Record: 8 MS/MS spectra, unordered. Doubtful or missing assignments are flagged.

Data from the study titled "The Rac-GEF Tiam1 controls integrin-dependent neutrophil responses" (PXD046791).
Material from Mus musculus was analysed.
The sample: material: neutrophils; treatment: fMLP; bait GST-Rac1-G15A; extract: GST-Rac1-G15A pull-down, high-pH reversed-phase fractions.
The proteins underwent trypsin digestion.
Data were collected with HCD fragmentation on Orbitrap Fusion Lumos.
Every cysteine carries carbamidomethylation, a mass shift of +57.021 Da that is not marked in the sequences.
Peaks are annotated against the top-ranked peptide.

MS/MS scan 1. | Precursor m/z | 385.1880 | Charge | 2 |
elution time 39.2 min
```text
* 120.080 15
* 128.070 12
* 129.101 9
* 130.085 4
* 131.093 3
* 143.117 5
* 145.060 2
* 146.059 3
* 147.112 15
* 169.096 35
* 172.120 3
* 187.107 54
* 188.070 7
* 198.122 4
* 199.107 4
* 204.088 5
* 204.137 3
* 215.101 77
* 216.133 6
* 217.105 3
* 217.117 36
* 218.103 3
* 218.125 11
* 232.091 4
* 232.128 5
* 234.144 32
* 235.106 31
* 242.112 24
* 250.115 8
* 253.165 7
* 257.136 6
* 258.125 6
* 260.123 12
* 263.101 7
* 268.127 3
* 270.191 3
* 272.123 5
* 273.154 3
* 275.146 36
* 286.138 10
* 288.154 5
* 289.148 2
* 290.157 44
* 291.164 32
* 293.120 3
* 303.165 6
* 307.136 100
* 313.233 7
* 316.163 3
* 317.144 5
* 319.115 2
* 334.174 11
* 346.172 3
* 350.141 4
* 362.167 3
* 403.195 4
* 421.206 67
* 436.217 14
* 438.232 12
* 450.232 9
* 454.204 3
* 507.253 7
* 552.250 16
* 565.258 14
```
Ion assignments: nothing assigned
Candidate: none found

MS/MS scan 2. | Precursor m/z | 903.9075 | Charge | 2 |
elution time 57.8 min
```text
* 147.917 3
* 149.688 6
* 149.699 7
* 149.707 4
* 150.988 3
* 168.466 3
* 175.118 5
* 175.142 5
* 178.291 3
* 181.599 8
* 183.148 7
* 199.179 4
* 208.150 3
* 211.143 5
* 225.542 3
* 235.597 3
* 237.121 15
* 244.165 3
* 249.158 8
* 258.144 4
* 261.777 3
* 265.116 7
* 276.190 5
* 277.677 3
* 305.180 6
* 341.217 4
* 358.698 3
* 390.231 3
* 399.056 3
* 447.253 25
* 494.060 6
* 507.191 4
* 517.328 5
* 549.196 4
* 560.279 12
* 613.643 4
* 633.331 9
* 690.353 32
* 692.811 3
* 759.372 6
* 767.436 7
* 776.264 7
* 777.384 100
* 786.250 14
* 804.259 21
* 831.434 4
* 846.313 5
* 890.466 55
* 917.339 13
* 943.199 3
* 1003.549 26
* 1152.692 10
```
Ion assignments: nothing assigned
Candidate: no confident match

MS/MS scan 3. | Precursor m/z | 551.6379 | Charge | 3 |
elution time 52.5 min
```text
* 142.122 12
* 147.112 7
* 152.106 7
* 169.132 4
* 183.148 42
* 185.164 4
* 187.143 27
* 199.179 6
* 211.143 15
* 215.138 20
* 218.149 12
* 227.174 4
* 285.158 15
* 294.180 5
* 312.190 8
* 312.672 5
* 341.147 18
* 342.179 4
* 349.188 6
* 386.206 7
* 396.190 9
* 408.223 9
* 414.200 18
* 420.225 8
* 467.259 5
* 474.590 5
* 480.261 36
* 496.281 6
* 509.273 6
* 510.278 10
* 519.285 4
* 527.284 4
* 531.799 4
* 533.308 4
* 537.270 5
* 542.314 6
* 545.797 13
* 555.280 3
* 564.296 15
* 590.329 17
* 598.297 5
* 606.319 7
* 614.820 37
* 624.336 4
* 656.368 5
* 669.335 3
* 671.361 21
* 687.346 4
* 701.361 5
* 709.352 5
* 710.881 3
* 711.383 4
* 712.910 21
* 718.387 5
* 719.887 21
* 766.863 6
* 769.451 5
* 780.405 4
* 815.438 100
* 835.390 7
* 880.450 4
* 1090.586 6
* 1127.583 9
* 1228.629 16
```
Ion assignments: nothing assigned
Candidate: not identified

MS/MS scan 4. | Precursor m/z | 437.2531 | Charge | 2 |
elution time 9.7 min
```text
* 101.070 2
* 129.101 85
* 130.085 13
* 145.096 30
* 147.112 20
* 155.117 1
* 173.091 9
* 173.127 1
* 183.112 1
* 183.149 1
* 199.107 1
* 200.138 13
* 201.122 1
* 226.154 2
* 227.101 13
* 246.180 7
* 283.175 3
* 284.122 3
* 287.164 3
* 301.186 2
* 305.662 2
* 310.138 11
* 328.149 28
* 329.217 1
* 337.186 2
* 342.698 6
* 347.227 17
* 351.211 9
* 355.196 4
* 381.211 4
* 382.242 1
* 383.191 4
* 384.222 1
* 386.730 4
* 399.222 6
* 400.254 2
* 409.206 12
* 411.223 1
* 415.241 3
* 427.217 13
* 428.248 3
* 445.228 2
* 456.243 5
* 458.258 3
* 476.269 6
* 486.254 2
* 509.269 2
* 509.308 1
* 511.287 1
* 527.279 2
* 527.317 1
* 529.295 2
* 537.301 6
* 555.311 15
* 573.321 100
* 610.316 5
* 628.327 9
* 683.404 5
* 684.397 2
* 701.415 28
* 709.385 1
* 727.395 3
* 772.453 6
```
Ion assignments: {"y1 +K": 147.112, "y3 +GP": 301.186, "y4 +V": 400.254, "y7 +TSI": 701.415, "y7++": 351.211, "y8 +A": 772.453, "y8++": 386.730, "b2 +TA": 173.091, "b6": 573.321, "b8 +GP": 727.395, "y1-H2O": 129.101, "y1-NH3": 130.085, "y2-H2O": 226.154, "y3-H2O": 283.175, "y4-H2O": 382.242, "y7-H2O": 683.404, "y7-NH3++": 342.698, "b5-H2O": 456.243, "b6-H2O": 555.311, "b8-H2O": 709.385, "a2": 145.096, "parent-H2O++": 428.248, "int(SI-CO)": 173.127, "int(SI-H2O)": 183.112, "int(SI)": 201.122}
Candidate: TATSIVGPK - 65%

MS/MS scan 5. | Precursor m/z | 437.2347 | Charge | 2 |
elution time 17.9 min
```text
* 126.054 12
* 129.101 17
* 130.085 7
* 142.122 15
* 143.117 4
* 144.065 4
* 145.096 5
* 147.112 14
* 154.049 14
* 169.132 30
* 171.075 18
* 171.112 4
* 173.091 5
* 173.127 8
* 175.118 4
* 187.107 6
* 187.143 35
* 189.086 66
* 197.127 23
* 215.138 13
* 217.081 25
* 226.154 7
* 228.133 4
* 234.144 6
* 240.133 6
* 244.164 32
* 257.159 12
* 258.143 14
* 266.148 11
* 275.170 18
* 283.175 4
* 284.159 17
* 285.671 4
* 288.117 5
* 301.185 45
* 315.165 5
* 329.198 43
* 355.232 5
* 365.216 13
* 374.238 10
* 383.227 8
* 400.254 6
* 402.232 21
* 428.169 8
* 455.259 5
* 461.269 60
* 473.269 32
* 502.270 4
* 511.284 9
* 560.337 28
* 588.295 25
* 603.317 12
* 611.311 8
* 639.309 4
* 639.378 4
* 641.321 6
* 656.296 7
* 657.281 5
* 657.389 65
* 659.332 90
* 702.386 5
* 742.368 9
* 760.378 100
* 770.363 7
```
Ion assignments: {"y1 +K": 147.112, "y2 +Q": 275.170, "y3 +V": 374.238, "y4 +S": 461.269, "y5 +V": 560.337, "y6 +P": 657.389, "y6++": 329.198, "b2 +SE": 217.081, "y1-H2O": 129.101, "y1-NH3": 130.085, "y2-H2O": 257.159, "y2-NH3": 258.143, "y6-H2O": 639.378, "a2": 189.086, "int(PVS-H2O)": 266.148, "int(PVS)": 284.159, "int(SVQ)": 315.165, "int(PVSV)": 383.227, "int(PVSVQ)": 511.284}
Candidate: SEPVSVQK - 95%
Calculated mass: 872.4603 Da

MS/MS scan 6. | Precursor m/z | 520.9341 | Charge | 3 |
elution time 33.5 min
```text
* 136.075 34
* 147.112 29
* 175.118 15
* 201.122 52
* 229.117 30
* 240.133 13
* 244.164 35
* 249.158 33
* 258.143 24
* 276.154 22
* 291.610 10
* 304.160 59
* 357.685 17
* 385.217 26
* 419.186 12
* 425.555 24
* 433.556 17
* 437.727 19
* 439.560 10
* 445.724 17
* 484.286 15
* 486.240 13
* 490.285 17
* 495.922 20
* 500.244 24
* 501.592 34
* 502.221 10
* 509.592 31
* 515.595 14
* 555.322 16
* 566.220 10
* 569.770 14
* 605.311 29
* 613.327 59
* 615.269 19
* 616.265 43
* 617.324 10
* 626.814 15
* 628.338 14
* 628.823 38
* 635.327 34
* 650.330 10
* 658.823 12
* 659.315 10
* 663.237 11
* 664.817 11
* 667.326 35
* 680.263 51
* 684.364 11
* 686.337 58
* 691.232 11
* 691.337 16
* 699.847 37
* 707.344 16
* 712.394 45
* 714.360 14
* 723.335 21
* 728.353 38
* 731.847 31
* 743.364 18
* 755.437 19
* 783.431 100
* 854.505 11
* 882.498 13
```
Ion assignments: nothing assigned
Candidate: not identified

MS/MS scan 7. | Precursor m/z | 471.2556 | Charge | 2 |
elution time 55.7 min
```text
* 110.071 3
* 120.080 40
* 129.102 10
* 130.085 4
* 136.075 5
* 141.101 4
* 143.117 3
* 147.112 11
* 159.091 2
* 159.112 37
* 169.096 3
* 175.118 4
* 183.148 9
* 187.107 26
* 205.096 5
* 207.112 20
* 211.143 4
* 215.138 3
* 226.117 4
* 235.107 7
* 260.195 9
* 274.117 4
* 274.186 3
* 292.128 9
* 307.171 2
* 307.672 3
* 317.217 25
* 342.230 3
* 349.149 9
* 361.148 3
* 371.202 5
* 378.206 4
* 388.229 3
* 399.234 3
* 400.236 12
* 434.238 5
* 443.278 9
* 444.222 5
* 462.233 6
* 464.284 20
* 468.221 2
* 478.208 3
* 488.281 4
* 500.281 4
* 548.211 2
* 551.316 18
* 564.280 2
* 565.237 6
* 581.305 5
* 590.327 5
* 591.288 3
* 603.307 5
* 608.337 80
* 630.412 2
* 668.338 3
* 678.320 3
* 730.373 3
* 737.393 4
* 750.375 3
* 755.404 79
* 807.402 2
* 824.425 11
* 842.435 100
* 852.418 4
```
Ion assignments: {"y1 +K": 147.112, "y5": 608.337, "y6 +F": 755.404, "y6++": 378.206, "y7 +S": 842.435, "b2 +VS": 187.107, "y1-H2O": 129.102, "y1-NH3": 130.085, "y5-H2O": 590.327, "y6-H2O": 737.393, "y7-H2O": 824.425, "b2-H2O": 169.096, "a2": 159.112, "int(SF-CO)": 207.112, "int(SF)": 235.107, "int(FSN)": 349.149, "int(FSNL)": 462.233, "immonium F": 120.080}
Candidate: VSFSNLFK - 65%

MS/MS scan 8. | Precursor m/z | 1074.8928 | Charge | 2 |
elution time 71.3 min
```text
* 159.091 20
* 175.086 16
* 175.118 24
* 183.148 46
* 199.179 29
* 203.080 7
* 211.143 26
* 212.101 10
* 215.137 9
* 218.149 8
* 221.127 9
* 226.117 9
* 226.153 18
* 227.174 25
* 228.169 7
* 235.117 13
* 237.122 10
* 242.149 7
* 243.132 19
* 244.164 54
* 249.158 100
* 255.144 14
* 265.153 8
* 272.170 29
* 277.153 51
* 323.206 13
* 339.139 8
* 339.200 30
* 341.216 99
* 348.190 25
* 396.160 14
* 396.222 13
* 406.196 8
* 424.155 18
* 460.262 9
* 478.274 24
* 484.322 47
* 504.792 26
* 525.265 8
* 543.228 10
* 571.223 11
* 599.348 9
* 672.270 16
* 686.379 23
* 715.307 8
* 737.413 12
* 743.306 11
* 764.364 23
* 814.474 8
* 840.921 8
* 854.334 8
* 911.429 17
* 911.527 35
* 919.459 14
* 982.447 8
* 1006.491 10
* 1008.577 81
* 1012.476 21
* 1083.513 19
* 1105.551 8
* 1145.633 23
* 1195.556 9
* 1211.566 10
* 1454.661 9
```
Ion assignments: nothing assigned
Candidate: not identified